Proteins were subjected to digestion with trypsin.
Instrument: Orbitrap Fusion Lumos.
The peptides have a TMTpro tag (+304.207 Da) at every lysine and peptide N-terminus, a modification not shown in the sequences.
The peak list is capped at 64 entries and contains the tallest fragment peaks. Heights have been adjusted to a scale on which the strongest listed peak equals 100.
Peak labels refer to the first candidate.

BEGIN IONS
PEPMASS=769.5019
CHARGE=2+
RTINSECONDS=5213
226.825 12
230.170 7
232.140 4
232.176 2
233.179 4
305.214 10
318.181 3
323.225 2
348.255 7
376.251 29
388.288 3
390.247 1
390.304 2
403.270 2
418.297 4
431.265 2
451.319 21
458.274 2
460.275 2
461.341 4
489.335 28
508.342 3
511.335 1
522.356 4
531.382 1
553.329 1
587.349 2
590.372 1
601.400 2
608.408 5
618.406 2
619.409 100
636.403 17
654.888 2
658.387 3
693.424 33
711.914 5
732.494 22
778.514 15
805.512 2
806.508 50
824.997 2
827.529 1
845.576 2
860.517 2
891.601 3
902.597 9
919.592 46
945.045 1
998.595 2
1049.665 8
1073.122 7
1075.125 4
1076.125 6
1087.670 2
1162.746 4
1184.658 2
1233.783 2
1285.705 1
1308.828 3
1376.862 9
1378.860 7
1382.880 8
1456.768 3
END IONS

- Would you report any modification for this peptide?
  No, nothing to report.

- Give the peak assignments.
  305.214 is intact tag, 318.181 is int LFG, 348.255 is a1, 376.251 is b1, 431.265 is int LFGI, 451.319 is y1, 461.341 is a2, 489.335 is b2, 522.356 is y2, 601.400 is y3-H2O, 608.408 is a3, 619.409 is y3, 636.403 is b3, 693.424 is b4, 732.494 is y4, 778.514 is a5, 806.508 is b5, 845.576 is y5, 891.601 is a6, 902.597 is y6, 919.592 is b6, 1049.665 is y7, 1162.746 is y8

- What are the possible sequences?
  ALFGIIPAK, 99%

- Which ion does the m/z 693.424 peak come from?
  m/z 693.424, ion b4, the first 4 residues (ALFG), charge 1+.

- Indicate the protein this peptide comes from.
  CcpA protein (ccpA, Q6MPF1), residues 49 to 57.

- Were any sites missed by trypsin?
  No, none.

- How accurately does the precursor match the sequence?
  Theoretical m/z 769.5017; mass error +0.2 ppm.